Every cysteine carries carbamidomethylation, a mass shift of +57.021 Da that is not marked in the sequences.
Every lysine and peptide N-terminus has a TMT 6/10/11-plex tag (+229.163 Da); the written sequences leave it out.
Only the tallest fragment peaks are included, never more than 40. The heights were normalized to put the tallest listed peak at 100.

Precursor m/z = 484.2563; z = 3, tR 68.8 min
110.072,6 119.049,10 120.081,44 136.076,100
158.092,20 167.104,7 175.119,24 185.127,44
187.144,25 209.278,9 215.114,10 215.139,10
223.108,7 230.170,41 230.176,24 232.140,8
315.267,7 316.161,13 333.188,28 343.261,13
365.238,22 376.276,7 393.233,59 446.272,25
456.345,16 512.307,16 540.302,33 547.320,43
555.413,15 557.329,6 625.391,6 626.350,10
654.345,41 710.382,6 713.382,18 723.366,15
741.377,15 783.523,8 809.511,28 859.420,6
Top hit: YFNSYTLTGR
Probability correct: 99%
Alternatives: none
Modified residues: only the fixed ones
Formula: C64[13C]4H100N15[15N]O19
Calculated monoisotopic mass: 1449.7455 Da
Explained intensity: 74%
Bonds covered: 9 of 9
Protein: ATP synthase F(0) complex subunit k, mitochondrial (ATP5MK, Q96IX5)
Position in protein: 18-27
Taxon: Homo sapiens
Observed mass: 1449.747 Da
Labelled peaks: y1 at 175.119, y2 at 232.140, y3 at 333.188, y4 at 446.272, y5 at 547.320, y6 at 710.382, b1 at 393.233, b2 at 540.302, b3 at 654.345, b4 at 741.377, y1-NH3 at 158.092, y2-NH3 at 215.114, y3-NH3 at 316.161, b4-H2O at 723.366, a1 at 365.238, a2 at 512.307, a3 at 626.350, a4 at 713.382, internal TL-CO at 187.144, internal TL at 215.139, imm F at 120.081, imm Y at 136.076, whole tag at 230.170

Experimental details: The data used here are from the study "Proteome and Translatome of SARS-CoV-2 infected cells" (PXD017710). The sample originates from Homo sapiens. The sample: run type: fraction series; material: cells; fraction: 5. Peptides were produced with trypsin as the protease. Fragmentation: HCD; instrument: Q Exactive HF.